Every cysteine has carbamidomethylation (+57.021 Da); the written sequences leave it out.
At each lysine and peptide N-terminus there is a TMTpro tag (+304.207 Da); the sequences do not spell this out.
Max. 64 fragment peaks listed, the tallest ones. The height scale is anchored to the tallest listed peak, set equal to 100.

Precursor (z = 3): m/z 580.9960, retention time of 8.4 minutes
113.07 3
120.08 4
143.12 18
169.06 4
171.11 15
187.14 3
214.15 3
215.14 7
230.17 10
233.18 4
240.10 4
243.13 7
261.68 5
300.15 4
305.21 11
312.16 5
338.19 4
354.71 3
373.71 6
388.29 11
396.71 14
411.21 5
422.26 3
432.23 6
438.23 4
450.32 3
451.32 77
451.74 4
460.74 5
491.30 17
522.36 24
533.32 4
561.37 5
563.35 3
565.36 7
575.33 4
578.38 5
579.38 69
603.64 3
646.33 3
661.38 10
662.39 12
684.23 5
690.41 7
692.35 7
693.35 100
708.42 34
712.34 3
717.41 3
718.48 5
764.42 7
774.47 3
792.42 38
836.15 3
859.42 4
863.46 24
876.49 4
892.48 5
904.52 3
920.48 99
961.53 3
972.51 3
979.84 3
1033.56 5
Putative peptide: WSDVAGLEGAK
P(correct): 99%
Modifications: only the fixed ones
Chemical formula: C66[13C]14H127N15[15N]4O23
Calculated mass: 1739.9703 Da
Error: -2.4 ppm
Precursor neutral mass: 1739.966 Da
Order not fixed by the main ion series: S2-D3
Fragment matches: 143.12 [VA-CO internal], 171.11 [VA internal], 215.14 [LE-CO internal], 243.13 [LE internal], 261.68 [y(2) 2+], 300.15 [GLE internal], 305.21 [intact tag], 354.71 [y(4) 2+], 451.32 [y(1)], 491.30 [b(1)], 522.36 [y(2)], 561.37 [y(3)-H2O], 575.33 [precursor-NH3 3+], 579.38 [y(3)], 690.41 [y(4)-H2O], 693.35 [b(3)], 708.42 [y(4)], 764.42 [a(4)], 792.42 [b(4)], 863.46 [b(5)], 892.48 [a(6)], 920.48 [b(6)], 1033.56 [b(7)]

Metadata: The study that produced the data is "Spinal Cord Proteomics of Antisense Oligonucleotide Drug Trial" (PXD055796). The biological source of the sample is Homo sapiens. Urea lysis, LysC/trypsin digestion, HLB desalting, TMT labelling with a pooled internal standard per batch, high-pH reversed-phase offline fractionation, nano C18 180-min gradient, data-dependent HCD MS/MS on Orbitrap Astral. The sample: run type: fraction series; material: spinal cord tissue; extract: high-pH reversed-phase peptide fraction; fraction: 86. Enzyme: trypsin. The fragmentation method was HCD, and the measurements were made on Orbitrap Astral.